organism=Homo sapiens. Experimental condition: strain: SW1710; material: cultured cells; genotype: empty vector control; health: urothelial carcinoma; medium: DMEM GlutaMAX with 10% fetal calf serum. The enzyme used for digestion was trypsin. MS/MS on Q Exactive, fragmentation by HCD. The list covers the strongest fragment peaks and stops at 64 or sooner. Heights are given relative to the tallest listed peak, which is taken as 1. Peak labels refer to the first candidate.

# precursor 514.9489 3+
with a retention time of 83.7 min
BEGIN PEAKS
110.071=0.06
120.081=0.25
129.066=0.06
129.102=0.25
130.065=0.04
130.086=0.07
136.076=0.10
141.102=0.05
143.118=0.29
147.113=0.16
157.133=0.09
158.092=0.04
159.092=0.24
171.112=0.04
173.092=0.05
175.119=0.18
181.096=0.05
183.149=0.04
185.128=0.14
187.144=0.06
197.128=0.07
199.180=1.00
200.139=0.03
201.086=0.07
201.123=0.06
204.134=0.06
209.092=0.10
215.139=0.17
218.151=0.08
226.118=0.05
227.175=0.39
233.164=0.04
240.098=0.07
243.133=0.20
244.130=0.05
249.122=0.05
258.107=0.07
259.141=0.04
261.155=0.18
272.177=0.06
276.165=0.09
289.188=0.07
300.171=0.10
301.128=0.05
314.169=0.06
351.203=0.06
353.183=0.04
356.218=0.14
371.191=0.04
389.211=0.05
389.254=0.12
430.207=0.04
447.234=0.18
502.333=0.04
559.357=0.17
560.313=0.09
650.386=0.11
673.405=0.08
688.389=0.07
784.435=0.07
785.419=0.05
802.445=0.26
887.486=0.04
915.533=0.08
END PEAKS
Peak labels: 802.445 y7, 159.092 immonium W, 175.119 y1, 559.357 y5, 389.254 y3, 276.165 y2, 240.098 b2-H2O, 258.107 b2, 688.389 y6, 784.435 y7-H2O, 785.419 y7-NH3, 502.333 y4, 259.141 y2-NH3, 371.191 b3, 158.092 y1-NH3, 353.183 b3-H2O
Top hit: EQLWLANEGLITR
Match confidence: 0.99
Modifications: none
Chemical formula: C69H111N19O21
Error: +3.0 ppm
Matched intensity: 22%
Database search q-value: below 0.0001
Protein match: Ras GTPase-activating-like protein IQGAP1 (IQGAP1, P46940)
Organism: Homo sapiens
Measured neutral mass: 1541.825 Da
Stretches of unproven order: E1-Q2, W4-A6